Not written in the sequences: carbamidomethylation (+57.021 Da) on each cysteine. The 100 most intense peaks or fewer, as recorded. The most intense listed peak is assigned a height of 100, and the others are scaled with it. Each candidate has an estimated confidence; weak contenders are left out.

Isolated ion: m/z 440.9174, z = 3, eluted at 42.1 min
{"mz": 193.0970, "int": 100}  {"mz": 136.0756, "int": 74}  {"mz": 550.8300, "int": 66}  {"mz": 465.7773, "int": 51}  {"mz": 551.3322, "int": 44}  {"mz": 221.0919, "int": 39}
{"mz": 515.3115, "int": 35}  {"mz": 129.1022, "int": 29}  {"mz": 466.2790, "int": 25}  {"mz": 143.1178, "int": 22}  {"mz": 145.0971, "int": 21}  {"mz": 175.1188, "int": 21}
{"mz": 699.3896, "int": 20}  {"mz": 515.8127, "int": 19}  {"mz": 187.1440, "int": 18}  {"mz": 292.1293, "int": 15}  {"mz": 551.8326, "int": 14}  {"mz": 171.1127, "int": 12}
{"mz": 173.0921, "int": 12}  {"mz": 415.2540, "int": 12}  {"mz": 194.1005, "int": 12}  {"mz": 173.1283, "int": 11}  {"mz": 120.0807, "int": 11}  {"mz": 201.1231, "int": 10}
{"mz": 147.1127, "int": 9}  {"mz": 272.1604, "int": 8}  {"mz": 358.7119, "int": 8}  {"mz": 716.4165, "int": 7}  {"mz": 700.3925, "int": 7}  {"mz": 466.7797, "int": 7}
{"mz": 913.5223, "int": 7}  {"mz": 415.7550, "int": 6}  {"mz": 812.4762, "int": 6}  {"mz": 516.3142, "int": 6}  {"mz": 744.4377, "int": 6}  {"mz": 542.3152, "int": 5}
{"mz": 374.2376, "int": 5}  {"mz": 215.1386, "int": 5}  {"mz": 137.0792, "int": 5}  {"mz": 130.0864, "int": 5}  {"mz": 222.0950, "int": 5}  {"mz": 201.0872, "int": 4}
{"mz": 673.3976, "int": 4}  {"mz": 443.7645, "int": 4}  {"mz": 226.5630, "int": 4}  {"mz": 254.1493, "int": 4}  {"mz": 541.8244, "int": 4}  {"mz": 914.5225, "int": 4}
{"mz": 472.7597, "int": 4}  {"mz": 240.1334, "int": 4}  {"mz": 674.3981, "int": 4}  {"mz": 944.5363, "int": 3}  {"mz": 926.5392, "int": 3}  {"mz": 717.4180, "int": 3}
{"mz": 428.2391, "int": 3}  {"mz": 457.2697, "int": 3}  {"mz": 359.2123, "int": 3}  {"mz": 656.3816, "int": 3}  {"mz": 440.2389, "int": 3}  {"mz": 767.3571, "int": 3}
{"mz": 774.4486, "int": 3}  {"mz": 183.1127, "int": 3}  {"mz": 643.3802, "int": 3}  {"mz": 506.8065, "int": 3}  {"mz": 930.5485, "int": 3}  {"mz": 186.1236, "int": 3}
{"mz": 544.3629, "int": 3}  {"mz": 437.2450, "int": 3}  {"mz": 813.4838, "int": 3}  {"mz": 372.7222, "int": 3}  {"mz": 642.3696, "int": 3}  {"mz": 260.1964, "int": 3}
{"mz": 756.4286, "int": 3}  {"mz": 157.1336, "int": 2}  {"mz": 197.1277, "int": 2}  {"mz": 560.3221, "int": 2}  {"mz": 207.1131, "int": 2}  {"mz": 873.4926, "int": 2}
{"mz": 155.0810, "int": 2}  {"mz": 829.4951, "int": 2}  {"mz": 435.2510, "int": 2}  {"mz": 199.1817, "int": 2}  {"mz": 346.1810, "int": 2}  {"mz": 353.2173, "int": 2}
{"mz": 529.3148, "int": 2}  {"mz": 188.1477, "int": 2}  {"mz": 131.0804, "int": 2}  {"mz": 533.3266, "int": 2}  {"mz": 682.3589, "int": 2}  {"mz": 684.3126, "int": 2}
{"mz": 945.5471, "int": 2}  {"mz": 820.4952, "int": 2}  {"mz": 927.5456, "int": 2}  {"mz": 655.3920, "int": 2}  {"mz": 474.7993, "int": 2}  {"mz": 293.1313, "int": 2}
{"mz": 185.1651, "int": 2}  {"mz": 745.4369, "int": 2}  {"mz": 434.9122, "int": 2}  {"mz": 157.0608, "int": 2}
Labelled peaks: {"175.1188": "y1 +R", "716.4165": "y6", "358.7119": "y6^2", "829.4951": "y7 +I", "415.2540": "y7^2", "930.5485": "y8 +T", "465.7773": "y8^2", "515.3115": "y9^2 +V", "550.8300": "y10^2 +A", "221.0919": "b2 +GY", "292.1293": "b3 +A", "642.3696": "y5-NH3", "699.3896": "y6-NH3", "812.4762": "y7-NH3", "913.5223": "y8-NH3", "541.8244": "y10-H2O^2", "542.3152": "y10-NH3^2", "193.0970": "a2", "434.9122": "prec-H2O^3", "143.1178": "internal AV-CO", "171.1127": "internal AV", "173.1283": "internal VT-CO", "183.1127": "internal VT-H2O", "187.1440": "internal TI-CO", "197.1277": "internal TI-H2O", "201.1231": "internal VT", "215.1386": "internal TI", "254.1493": "internal AVT-H2O", "272.1604": "internal AVT", "136.0756": "imm. Y", "137.0792": "imm. Y iso1", "188.1477": "internal TI-CO iso1", "194.1005": "a2 iso1", "222.0950": "b2 iso1", "293.1313": "b3 iso1", "359.2123": "y6^2 iso1", "415.7550": "y7^2 iso1", "435.2510": "prec-H2O^3 iso1", "466.2790": "y8^2 iso1", "466.7797": "y8^2 iso2", "515.8127": "y9^2 iso1", "516.3142": "y9^2 iso2", "551.3322": "y10^2 iso1", "551.8326": "y10^2 iso2", "700.3925": "y6-NH3 iso1", "717.4180": "y6 iso1", "813.4838": "y7-NH3 iso1", "914.5225": "y8-NH3 iso1"}
Proposed peptide: GYAVTIGNTLRR
Est. probability: 0.99
Elemental formula: C57H97N19O17 | Monoisotopic mass: 1319.7310 Da | Mass error: -0.5 ppm | Bonds covered: 6 of 11 | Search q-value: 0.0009 | From protein: DNA-directed RNA polymerase subunit alpha (rpoA, H9UD69) | Protein positions: 33-44 | Observed mass: 1319.730 Da | Stretches of unproven order: G1-Y2, G7-R11

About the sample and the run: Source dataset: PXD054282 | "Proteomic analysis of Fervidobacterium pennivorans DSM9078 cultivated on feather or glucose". Species: Fervidobacterium pennivorans DSM 9078. The proteins underwent trypsin digestion. Mass spectrometer used: Orbitrap Exploris 480.